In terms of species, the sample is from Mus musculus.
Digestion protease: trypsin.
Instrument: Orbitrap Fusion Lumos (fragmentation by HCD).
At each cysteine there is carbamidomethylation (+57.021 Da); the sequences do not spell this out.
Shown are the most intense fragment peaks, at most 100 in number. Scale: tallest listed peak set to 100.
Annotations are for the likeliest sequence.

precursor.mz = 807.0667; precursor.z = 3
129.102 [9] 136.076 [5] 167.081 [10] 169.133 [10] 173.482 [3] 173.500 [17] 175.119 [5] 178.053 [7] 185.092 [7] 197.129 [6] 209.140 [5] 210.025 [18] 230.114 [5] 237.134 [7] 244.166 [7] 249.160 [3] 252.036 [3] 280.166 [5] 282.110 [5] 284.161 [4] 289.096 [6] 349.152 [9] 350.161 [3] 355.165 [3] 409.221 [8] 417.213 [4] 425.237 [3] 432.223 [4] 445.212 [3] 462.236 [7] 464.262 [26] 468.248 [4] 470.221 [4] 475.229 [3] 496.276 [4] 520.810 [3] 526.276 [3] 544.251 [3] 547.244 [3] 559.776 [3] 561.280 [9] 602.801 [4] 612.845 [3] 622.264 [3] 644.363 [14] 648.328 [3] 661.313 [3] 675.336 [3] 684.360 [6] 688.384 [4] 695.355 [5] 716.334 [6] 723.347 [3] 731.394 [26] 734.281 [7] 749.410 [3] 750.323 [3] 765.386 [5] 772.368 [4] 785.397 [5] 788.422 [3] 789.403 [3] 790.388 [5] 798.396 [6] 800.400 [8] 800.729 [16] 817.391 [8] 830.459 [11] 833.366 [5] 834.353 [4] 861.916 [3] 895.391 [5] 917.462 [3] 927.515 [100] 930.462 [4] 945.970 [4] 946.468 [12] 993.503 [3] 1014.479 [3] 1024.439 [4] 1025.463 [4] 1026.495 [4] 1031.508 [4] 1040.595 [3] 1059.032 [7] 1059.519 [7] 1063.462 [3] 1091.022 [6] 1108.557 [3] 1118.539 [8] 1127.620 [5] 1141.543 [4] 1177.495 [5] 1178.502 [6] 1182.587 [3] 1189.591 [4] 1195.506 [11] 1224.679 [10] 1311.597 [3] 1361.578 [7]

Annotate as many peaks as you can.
{"y1-H2O": 129.102, "imm Y": 136.076, "PS-H2O internal": 167.081, "PV-CO internal": 169.133, "PS internal": 185.092, "PV internal": 197.129, "QT internal": 230.114, "y2": 244.166, "PVS internal": 284.161, "CQ internal": 289.096, "b3": 349.152, "b4-NH3": 445.212, "b4": 462.236, "y9²⁺": 464.262, "y10²⁺": 520.810, "y12²⁺": 612.845, "b5": 622.264, "y6": 644.363, "y7": 731.394, "b6": 750.323, "y8": 830.459, "b7-H2O": 833.366, "b7-NH3": 834.353, "y9": 927.515, "y10": 1040.595, "b9-NH3": 1063.462, "y20-H2O²⁺": 1108.557, "y11": 1127.620, "b10-H2O": 1177.495, "b10-H2O+i": 1178.502, "b10": 1195.506, "y12": 1224.679, "b12-H2O": 1361.578}

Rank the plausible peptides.
  QGYICQTQTDPSLPVSPTTTPK, 0.99

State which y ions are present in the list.
y2, y6, y7, y8, y9, y10, y11 and y12.